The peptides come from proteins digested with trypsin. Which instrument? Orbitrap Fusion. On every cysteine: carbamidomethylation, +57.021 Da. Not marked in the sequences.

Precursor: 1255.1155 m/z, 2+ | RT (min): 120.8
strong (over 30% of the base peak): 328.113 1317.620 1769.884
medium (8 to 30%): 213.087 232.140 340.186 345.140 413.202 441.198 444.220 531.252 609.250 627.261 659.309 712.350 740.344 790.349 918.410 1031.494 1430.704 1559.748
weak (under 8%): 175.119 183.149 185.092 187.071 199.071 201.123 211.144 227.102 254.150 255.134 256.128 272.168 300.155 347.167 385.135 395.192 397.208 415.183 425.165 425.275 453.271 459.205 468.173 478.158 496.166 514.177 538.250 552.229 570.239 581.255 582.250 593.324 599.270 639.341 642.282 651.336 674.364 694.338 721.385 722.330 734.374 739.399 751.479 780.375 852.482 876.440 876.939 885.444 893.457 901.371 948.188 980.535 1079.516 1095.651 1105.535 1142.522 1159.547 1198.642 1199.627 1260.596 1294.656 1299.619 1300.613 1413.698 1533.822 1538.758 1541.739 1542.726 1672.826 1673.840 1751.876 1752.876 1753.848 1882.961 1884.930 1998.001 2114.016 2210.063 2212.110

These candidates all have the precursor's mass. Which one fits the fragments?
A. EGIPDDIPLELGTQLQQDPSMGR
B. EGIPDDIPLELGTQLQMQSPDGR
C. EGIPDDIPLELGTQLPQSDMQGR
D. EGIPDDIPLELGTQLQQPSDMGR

B; EGIPDDIPLELGTQLQMQSPDGR. b and y ions matched to peaks: 25 for A, 28 for B, 24 for C and 25 for D.

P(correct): 99%
Peaks accounted for:
y1 175.119
int(IP-CO) 183.149
int(SP) 185.092
b2 187.071
int(IP) 211.144
int(PD) 213.087
y2 232.140
b3 300.155
int(PDD) 328.113
int(PLE) 340.186
y3 347.167
b4 397.208
int(IPDD) 441.198
y4 444.220
int(IPLE) 453.271
y5 531.252
int(PDDIP) 538.250
a6 599.270
b6-H2O 609.250
b6 627.261
y6-NH3 642.282
int(PDDIPL) 651.336
y6 659.309
a7 712.350
b7-H2O 722.330
b7 740.344
y14²⁺ 780.375
y7 790.349
y16-H2O²⁺ 876.440
y16-NH3²⁺ 876.939
y16²⁺ 885.444
y8 918.410
y9 1031.494
b10 1079.516
y20²⁺ 1105.535
y10-NH3 1142.522
y10 1159.547
y11 1260.596
y12-H2O 1299.619
y12 1317.620
y13 1430.704
y14-H2O 1541.739
y14-NH3 1542.726
y14 1559.748
y15 1672.826
y15 iso1 1673.840
y16-H2O 1751.876
y16-H2O iso1 1752.876
y16 1769.884
y17 1882.961
y18 1998.001
y20 2210.063